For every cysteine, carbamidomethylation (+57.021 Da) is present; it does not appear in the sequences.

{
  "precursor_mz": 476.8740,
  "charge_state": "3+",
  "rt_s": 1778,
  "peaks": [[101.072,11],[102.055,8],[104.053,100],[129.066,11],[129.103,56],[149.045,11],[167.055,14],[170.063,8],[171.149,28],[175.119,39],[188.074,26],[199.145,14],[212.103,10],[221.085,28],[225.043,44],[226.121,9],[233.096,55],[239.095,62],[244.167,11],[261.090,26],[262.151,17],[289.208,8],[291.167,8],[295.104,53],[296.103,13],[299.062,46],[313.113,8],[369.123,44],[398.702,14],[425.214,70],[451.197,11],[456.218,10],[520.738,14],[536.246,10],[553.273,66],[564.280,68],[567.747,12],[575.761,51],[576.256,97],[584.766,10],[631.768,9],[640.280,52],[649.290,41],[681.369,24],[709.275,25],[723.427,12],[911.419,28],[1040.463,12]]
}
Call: MEQEDDKQYSR
Confidence: confident, 99%
Other possibilities: n/a
Elemental formula: C57H89N17O24S | Theoretical neutral mass: 1427.5987 Da | Mass error: +1.0 ppm | Bonds covered: 10 of 10 | Taxon: Pseudomonas aeruginosa | Precursor neutral mass: 1427.600 Da | Stretches of unproven order: none
Ion assignments: 175.119 = y1, 262.151 = y2, 425.214 = y3, 553.273 = y4, 681.369 = y5, 398.702 = y6(2+), 911.419 = y7, 456.218 = y7(2+), 1040.463 = y8, 520.738 = y8(2+), 584.766 = y9(2+), 649.290 = y10(2+), 261.090 = b2, 536.246 = y4-17, 575.761 = y9-18(2+), 576.256 = y9-17(2+), 640.280 = y10-18(2+), 233.096 = a2, 101.072 = immonium Q, 102.055 = immonium E, 104.053 = immonium M

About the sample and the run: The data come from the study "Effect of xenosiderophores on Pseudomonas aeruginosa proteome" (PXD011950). Organism of origin: Pseudomonas aeruginosa PAO1. The sample: strain: PAO1; material: cell lysate; medium: iron-starvation medium. Digested with trypsin. Analysis was carried out on Q Exactive.